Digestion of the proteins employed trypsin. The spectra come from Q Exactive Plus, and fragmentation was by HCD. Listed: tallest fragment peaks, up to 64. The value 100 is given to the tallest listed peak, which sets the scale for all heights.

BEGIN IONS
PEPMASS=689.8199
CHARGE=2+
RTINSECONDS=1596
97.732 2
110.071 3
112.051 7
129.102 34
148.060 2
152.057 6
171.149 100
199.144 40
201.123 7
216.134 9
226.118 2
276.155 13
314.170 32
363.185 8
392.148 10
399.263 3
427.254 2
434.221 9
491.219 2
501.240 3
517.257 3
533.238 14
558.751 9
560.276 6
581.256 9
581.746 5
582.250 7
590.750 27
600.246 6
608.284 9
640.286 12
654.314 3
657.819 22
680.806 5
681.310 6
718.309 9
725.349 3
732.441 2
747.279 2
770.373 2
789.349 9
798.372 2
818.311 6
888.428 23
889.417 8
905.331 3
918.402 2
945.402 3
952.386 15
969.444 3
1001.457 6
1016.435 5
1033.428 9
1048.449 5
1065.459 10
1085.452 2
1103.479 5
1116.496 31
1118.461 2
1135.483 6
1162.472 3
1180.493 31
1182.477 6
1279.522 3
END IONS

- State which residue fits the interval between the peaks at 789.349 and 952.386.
  Taking the difference yields 163.037, in agreement with methionine (M) with dioxidation, residue mass 163.030.

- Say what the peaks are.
  148.06 → y1
276.16 → y2
363.19 → y3
434.22 → y4
581.26 → y5
718.31 → y6
789.35 → y7
952.39 → y8
1065.46 → y9
533.24 → y9^2
1180.49 → y10
590.75 → y10^2
640.29 → y11^2
199.14 → b2
314.17 → b3
427.25 → b4
798.37 → b7
945.40 → b8
1016.44 → b9
1103.48 → b10
517.26 → y5-CH4SO
654.31 → y6-CH4SO
725.35 → y7-CH4SO
1048.45 → y9-NH3
501.24 → y9-CH4SO^2
1116.50 → y10-CH4SO
1162.47 → y10-H2O
558.75 → y10-CH4SO^2
581.75 → y10-H2O^2
608.28 → y11-CH4SO^2
1085.45 → b10-H2O
171.15 → a2
657.82 → p-CH4SO^2
680.81 → p-H2O^2
681.31 → p-NH3^2
216.13 → internal-SK
392.15 → internal-DLM[Dioxidation]
110.07 → Imm-H

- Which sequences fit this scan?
  VVDLM[Dioxidation]AHM[Oxidation]ASKE
Reliability: 90%
Other possibilities: none

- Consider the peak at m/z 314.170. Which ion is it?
  Ion: b3. m/z: 314.170. Corresponds to the first 3 residues (VVD), charge 1+.

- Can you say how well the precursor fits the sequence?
  Error -1.2 ppm vs. calculated m/z 689.8207.